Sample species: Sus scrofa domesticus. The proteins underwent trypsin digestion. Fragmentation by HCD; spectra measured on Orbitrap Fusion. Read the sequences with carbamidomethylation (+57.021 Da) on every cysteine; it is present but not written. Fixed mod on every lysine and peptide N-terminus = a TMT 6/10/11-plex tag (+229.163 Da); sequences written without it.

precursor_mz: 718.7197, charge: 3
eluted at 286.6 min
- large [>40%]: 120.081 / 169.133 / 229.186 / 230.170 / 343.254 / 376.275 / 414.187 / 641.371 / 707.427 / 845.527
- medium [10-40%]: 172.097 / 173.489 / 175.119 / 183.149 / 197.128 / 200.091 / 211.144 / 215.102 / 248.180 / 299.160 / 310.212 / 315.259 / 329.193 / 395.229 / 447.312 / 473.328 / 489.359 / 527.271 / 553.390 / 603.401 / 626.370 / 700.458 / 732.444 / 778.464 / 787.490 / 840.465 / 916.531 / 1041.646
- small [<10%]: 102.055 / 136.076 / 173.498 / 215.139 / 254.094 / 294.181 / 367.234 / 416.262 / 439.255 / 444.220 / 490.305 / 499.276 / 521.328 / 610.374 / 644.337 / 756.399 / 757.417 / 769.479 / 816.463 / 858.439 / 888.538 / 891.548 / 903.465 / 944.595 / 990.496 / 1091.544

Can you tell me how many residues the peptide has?
17 amino acid residues.

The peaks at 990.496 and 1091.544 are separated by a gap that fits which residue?
The gap amounts to 101.048; the matching residue is threonine (T) at residue mass 101.048.

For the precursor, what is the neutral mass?
M = (m/z − 1.00728) × 3 = 2153.137 Da.

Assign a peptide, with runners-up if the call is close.
LPLFSEFTSFDPQGALR (confidence 99%)

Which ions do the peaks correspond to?
641.371  y6
230.170  whole tag
120.081  immonium F
343.254  b1
553.390  b3
916.531  b6
700.458  b4
787.490  b5
315.259  a1
175.119  y1
990.496  y9
769.479  b5-H2O
1091.544  y10
102.055  immonium E
903.465  y8
416.262  y4
756.399  y7
888.538  a6

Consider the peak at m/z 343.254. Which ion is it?
The peak at m/z 343.254 belongs to b1, i.e. the first residue (L), charge 1+.

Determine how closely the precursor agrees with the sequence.
That is an error of +0.6 ppm, since the calculated m/z is 718.7193.